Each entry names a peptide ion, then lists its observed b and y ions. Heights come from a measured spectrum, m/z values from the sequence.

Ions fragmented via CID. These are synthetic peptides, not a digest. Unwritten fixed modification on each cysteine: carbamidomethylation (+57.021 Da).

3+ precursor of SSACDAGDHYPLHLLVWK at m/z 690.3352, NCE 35
246.108 1 b3
333.192 4 y2
398.247 14 y6²⁺
406.139 2 b4
432.261 6 y3
451.159 1 b9²⁺
503.316 7 y8²⁺
521.166 4 b5
532.691 1 b10²⁺
545.345 6 y4
581.217 2 b11²⁺
584.847 9 y9²⁺
592.203 2 b6
637.759 2 b12²⁺
649.225 3 b7
653.377 20 y10²⁺
658.429 8 y5
706.288 4 b13²⁺
710.890 3 y11²⁺
739.401 24 y12²⁺
762.830 6 b14²⁺
764.252 4 b8
774.920 43 y13²⁺
795.488 7 y6
819.372 8 b15²⁺
832.433 59 y14²⁺
868.907 22 b16²⁺
901.310 3 b9
908.572 2 y7
912.448 82 y15²⁺
947.967 100 y16²⁺
961.946 10 b17²⁺
991.483 5 y17²⁺
1005.624 15 y8
1064.374 3 b10
1168.688 3 y9
1274.511 3 b12

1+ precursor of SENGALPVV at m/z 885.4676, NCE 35
314.207 21 y3
331.125 2 b3
427.292 23 y4
459.183 19 b5
555.350 91 y6
572.267 100 b6
669.393 13 y7
768.389 86 b8

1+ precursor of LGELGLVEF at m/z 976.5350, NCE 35
295.129 2 y2
300.155 2 b3
394.197 2 y3
413.239 4 b4
470.261 11 b5
507.281 2 y4
564.303 5 y5
583.345 47 b6
677.387 10 y6
682.413 100 b7
806.429 4 y7
811.456 84 b8
863.451 2 y8

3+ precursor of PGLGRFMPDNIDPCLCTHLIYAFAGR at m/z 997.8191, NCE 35
450.246 2 y4
521.283 4 y5
543.263 1 b10²⁺
654.830 1 y11²⁺
657.319 5 b12²⁺
684.346 13 y6
711.372 3 y12²⁺
759.397 7 b7
785.861 3 b14²⁺
791.387 2 y13²⁺
797.430 14 y7
839.913 100 y14²⁺
842.403 2 b15²⁺
897.427 5 y15²⁺
910.515 9 y8
922.418 2 b16²⁺
953.969 2 y16²⁺
971.477 11 b9
972.942 7 b17²⁺
1010.990 3 y17²⁺
1041.471 5 b18²⁺
1047.573 7 y9
1068.504 1 y18²⁺
1085.520 3 b10
1098.013 11 b19²⁺
1117.030 1 y19²⁺
1148.621 5 y10
1154.555 8 b20²⁺
1198.604 3 b11
1236.087 4 b21²⁺
1256.084 1 y21²⁺
1271.606 4 b22²⁺
1308.652 7 y11
1313.631 56 b12
1380.658 2 b24²⁺
1409.169 2 b25²⁺
1421.736 3 y12
1678.819 5 y14

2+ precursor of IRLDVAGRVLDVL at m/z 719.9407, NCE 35
383.277 2 b3
441.269 4 b8²⁺
471.293 1 y9²⁺
490.804 1 b9²⁺
498.303 34 b4
547.346 5 b10²⁺
585.348 1 y11²⁺
597.372 6 b5
604.859 100 b11²⁺
654.393 13 b12²⁺
663.399 19 y12²⁺
668.409 3 b6
771.472 1 y7
842.509 2 y8
941.578 34 y9
1056.605 2 y10
1169.689 1 y11